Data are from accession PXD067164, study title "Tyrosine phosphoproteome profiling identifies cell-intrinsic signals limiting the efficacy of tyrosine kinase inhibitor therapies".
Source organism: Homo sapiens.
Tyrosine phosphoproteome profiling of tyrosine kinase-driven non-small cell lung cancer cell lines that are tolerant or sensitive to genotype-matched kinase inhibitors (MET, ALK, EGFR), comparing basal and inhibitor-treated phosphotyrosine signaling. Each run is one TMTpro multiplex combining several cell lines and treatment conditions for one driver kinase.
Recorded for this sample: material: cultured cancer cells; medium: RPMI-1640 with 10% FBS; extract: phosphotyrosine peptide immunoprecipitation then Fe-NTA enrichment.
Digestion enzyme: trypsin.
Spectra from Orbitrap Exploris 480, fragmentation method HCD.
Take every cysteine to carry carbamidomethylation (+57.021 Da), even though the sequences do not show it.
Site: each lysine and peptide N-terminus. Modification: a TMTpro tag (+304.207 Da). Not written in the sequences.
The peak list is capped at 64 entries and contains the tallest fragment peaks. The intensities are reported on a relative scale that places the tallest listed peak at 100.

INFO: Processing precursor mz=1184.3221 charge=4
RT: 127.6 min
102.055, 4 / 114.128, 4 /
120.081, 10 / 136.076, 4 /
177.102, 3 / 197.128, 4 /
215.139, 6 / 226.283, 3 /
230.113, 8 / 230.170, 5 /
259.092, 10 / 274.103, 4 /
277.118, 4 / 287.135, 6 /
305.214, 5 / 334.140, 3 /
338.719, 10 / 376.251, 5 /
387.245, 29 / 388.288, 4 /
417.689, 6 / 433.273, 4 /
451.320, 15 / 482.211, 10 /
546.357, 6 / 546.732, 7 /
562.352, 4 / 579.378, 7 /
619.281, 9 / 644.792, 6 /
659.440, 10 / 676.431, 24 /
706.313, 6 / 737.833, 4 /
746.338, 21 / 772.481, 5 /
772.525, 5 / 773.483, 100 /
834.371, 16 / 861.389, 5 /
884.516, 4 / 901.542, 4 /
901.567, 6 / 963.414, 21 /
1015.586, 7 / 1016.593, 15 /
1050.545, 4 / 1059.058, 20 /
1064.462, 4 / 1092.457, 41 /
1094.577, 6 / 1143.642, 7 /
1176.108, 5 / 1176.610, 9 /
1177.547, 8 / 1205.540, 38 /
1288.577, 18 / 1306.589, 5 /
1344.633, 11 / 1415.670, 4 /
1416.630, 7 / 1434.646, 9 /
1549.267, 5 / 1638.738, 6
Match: AY[+79.9663]SQEEITQGFEETGDTLYAPYSTHFQLQNQPPQK, probability 99%
Modified residues: phosphorylation on Y2
Monoisotopic mass: 4733.2460 Da
Precursor mass error: +2.8 ppm
Share of listed intensity explained: 77%
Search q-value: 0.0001
Taxon: Homo sapiens
Order not shown by the fragments: G10-F11, E12-L18, P21-L28
Fragment matches:
- immonium E, 102.055
- immonium F, 120.081
- immonium Y, 136.076
- IT-H2O internal, 197.128
- IT internal, 215.139
- TQ internal, 230.113
- EE internal, 259.092
- TGD internal, 274.103
- FE internal, 277.118
- TQG internal, 287.135
- tag ion, 305.214
- GFE internal, 334.140
- y3++, 338.719
- b1, 376.251
- y4++, 387.245
- y1, 451.320
- y2-NH3, 562.352
- y2, 579.378
- b2, 619.281
- y3, 676.431
- b3, 706.313
- y4, 773.483
- b4, 834.371
- y5-NH3, 884.516
- y5, 901.542
- b5, 963.414
- y6, 1015.586
- y15-NH3++, 1050.545
- y15++, 1059.058
- a6, 1064.462
- b6, 1092.457
- y16++, 1094.577
- y7, 1143.642
- y17++, 1176.108
- y17++ M+1, 1176.610
- a7, 1177.547
- b7, 1205.540
- b8-H2O, 1288.577
- b8, 1306.589
- b9-H2O, 1416.630
- b9, 1434.646
- b11, 1638.738